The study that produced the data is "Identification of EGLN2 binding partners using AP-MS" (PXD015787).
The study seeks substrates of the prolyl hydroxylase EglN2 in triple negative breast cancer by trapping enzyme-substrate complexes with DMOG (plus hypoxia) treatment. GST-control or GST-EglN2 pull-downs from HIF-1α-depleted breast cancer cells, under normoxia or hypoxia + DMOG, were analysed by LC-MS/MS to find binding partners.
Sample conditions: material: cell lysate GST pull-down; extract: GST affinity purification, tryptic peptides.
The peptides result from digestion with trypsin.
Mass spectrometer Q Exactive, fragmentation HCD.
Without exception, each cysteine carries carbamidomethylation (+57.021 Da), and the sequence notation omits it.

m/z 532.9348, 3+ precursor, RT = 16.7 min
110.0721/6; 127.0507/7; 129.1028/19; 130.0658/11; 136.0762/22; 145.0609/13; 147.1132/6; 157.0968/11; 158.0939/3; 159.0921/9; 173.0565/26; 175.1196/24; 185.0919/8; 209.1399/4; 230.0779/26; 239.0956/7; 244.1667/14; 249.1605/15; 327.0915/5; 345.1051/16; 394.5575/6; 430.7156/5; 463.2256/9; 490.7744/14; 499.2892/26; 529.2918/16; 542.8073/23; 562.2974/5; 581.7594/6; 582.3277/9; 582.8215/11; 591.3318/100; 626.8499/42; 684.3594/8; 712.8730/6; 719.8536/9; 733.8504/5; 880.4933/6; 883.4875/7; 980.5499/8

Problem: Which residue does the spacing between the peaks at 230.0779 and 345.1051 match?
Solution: The distance between the peaks is 115.0272, which fits the residue mass of aspartate (D), 115.0269.

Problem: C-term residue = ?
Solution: R, that is, arginine.

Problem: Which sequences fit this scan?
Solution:
#1 DGGDAPSPSKRPWAR (0.99)

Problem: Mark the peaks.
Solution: 145.0609 -> a2, 157.0968 -> PS-28 internal, 158.0939 -> y1-17, 159.0921 -> immonium W, 173.0565 -> b2, 175.1196 -> y1, 185.0919 -> PS internal, 230.0779 -> b3, 327.0915 -> b4-18, 345.1051 -> b4, 490.7744 -> y8-17^2+, 499.2892 -> y8^2+, 529.2918 -> y4, 542.8073 -> y9^2+, 582.3277 -> y10-18^2+, 582.8215 -> y10-17^2+, 591.3318 -> y10^2+, 626.8499 -> y11^2+, 684.3594 -> y12^2+, 712.8730 -> y13^2+, 883.4875 -> y7-17, 980.5499 -> y8-17

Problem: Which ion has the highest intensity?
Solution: That peak, m/z 591.3318, is y10^2+: the last 10 residues (PSPSKRPWAR), charge 2+.

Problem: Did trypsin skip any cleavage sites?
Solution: Count: 1. Location: after K10.

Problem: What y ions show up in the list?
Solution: y1, y4, y8, y9, y10, y11, y12 and y13.

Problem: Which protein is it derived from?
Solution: Prolyl hydroxylase EGLN2 (EGLN2, Q96KS0), residues 124 to 138.